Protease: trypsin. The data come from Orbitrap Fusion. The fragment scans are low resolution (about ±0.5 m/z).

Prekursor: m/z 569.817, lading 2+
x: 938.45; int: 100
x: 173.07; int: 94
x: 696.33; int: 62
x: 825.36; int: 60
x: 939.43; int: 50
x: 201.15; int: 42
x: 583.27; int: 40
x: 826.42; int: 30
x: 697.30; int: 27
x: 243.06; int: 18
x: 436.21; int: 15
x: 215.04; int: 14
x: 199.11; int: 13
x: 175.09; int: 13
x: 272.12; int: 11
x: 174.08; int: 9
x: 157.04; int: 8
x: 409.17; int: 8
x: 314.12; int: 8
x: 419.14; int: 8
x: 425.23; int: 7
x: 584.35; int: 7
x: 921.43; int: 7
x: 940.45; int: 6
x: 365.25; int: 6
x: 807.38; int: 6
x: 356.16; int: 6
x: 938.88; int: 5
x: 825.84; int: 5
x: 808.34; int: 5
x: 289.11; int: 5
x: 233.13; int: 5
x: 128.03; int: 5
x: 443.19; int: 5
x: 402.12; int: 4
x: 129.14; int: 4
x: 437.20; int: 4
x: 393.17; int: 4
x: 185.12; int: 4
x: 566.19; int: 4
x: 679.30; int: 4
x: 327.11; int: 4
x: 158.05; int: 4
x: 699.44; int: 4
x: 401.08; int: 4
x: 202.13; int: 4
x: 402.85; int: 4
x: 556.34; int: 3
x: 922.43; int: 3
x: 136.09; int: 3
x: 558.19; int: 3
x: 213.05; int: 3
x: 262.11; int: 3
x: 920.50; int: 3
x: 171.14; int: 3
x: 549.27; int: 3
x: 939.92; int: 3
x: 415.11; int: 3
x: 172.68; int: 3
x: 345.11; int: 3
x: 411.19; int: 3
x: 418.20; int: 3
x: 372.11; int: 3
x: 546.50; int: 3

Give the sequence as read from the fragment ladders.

A precursor at m/z 569.817 with charge 2+ means a neutral mass of 1137.619 Da.

The y series goes from the C-terminus, and its starting value is water plus a proton (19.018):
y1 175.09: +156.07 = R
y2 289.11: +114.02 = N
y3 436.21: +147.10 = F
y4 583.27: +147.06 = F
y5 696.33: +113.06 = L/I
y6 825.36: +129.03 = E
y7 938.45: +113.09 = L/I
From the end of the y ladder to the whole peptide (MH+): 200.18 = a mass that would fit A + E, or L/I + S, or T + V

With a proton (1.007) as the starting point, the b ladder from the N-terminus reads:
b2 201.15: +200.14 = a mass that would fit A + E, or L/I + S, or T + V
b3 314.12: +112.97 = L/I
b4 443.19: +129.07 = E
b5 556.34: +113.15 = L/I

From these steps alone: <gap 200.14>LELFFNR. L = Leu or Ile.

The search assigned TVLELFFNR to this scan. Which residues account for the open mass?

TV weighs 200.116, for the gap of 200.14.
Its calculated mass is 1137.618 Da, and the precursor gives 1137.619.

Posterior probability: 99%
Interpreted peaks: 938.45 -> y7+ | 173.07 -> a2+ | 696.33 -> y5+ | 825.36 -> y6+ | 201.15 -> b2+ | 583.27 -> y4+ | 697.30 -> y5+ 13C | 436.21 -> y3+ | 175.09 -> y1+ | 272.12 -> y2-NH3+ | 157.04 -> y1-H2O+ | 314.12 -> b3+ | 419.14 -> y3-NH3+ | 425.23 -> b4-H2O+ | 584.35 -> y4+ 13C | 921.43 -> y7-NH3+ | 807.38 -> y6-H2O+ | 289.11 -> y2+ | 443.19 -> b4+ | 437.20 -> y3+ 13C | 566.19 -> y4-NH3+ | 679.30 -> y5-NH3+ | 556.34 -> b5+ | 922.43 -> y7-NH3+ 13C | 920.50 -> y7-H2O+ | 418.20 -> y3-H2O+